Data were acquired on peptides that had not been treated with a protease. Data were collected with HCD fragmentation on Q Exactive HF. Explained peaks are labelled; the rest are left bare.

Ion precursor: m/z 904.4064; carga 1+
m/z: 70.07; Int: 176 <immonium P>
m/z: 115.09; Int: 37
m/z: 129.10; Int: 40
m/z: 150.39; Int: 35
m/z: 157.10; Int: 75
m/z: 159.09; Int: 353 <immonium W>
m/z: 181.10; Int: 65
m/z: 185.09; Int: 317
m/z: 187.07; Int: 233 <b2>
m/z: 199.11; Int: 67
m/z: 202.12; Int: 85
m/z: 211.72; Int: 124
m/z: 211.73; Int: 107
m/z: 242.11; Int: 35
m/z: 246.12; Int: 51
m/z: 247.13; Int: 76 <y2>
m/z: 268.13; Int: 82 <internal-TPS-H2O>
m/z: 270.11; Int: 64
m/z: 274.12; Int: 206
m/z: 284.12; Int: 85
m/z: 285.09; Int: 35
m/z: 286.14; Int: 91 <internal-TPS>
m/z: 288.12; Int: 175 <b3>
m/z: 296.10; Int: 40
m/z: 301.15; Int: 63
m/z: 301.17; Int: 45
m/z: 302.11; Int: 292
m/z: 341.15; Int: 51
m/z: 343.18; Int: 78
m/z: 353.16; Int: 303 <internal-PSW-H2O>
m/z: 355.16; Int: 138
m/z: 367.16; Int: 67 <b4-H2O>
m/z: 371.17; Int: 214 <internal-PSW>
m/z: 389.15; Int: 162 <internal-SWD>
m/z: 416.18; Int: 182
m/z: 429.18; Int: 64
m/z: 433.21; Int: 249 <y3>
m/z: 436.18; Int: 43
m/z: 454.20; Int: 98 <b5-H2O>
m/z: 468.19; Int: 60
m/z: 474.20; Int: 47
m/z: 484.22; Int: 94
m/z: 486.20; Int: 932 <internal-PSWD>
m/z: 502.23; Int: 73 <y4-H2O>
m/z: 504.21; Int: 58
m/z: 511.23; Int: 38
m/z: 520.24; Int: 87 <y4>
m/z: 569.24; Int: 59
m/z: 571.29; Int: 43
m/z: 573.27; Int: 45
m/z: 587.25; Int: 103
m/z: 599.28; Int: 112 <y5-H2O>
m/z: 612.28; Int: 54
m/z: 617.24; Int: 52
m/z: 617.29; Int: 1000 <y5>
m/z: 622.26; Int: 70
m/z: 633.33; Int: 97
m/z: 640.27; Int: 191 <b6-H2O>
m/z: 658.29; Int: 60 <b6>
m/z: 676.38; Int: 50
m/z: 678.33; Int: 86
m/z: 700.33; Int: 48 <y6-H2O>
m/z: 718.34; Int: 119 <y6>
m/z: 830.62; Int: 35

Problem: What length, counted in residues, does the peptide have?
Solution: Peptide length = 8 residues.

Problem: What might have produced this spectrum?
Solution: GETPSWDL - very strong

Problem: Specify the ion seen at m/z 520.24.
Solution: The signal at m/z 520.24 is annotated y4: the last 4 residues (SWDL), charge 1+.

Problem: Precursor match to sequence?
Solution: Theory gives m/z 904.4047; the error is then +1.9 ppm.

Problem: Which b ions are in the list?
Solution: b2, b3 and b6.

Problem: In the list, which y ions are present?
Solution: y2, y3, y4, y5 and y6.